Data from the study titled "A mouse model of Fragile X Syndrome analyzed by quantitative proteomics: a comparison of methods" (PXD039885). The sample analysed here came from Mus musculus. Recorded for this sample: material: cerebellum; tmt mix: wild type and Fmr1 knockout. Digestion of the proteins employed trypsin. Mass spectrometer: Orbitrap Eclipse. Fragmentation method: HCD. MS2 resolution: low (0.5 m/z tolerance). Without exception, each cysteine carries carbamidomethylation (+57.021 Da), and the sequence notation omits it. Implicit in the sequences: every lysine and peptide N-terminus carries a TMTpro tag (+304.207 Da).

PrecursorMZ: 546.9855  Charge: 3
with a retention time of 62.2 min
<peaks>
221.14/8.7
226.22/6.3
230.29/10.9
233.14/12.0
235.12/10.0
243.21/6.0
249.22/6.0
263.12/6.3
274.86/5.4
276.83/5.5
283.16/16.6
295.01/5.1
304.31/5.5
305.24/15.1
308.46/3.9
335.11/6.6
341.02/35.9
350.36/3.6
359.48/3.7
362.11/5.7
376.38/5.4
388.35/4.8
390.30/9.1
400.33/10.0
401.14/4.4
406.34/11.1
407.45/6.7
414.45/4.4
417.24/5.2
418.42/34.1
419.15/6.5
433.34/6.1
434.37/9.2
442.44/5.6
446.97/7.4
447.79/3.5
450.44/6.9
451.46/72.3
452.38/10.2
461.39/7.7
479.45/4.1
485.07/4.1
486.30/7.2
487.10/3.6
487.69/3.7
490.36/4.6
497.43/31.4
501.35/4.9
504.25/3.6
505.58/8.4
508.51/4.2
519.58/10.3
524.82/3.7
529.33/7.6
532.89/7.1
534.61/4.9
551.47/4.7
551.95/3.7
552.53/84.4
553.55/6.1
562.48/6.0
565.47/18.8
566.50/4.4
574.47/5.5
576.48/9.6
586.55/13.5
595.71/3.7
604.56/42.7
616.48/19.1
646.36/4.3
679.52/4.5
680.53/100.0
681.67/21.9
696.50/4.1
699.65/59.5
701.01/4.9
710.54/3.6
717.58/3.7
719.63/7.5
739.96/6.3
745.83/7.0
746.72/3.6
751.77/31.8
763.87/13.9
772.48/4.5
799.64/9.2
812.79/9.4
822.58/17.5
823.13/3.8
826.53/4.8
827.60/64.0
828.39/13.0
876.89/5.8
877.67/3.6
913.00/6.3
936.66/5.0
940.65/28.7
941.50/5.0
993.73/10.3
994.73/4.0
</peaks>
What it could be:
- LM(+15.99)DFLFTK (very high, 99%)
Molecular formula: C65[13C]14H125N11[15N]4O19S
Mass error: -0.1 ppm
Matched intensity: 46%
Bonds covered: 7 of 7
Protein: Sodium-driven chloride bicarbonate exchanger (Slc4a10, Q5DTL9)
Location: 1022-1029
Taxon: Mus musculus
Measured neutral mass: 1637.935 Da
Order taken from the database: none
Explained peaks: 680.53 = b3, 552.53 = y2, 451.46 = y1, 827.60 = b4, 699.65 = y3, 341.02 = b3++, 418.42 = b1, 940.65 = b5, 681.67 = b3 M+1, 565.47 = b2, 452.38 = y1 M+1, 812.79 = y4, 434.37 = y1-NH3, 553.55 = y2 M+1, 941.50 = b5 M+1, 566.50 = b2 M+1